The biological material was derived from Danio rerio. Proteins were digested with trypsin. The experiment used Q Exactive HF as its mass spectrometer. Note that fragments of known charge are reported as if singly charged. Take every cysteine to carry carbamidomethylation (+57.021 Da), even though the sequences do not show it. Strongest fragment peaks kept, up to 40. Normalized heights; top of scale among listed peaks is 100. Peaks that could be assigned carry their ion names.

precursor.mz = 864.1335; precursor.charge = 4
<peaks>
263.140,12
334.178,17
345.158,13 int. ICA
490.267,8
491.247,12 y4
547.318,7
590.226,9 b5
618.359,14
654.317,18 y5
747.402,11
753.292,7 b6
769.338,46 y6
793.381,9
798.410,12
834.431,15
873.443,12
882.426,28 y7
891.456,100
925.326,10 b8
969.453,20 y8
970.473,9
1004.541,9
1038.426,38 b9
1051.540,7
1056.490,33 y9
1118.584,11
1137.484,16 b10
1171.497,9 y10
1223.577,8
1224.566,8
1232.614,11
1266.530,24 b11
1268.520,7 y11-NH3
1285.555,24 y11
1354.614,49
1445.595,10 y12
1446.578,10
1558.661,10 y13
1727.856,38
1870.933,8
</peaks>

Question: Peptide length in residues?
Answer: The peptide has 30 residues.

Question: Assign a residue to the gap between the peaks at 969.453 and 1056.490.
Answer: Observed 87.037, residue mass 87.032, matched to serine (S).

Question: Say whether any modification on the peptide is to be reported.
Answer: Modifications to report: none.

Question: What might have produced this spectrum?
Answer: VDCSQYDGLVELATICALCNDSSLDYNETK
Estimated confidence: 0.99

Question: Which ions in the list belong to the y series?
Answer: y4, y5, y6, y7, y8, y9, y10, y11, y12 and y13.

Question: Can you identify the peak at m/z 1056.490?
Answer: That's y9 at m/z 1056.490, in other words the last 9 residues (SSLDYNETK), charge 1+.

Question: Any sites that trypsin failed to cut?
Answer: There are none.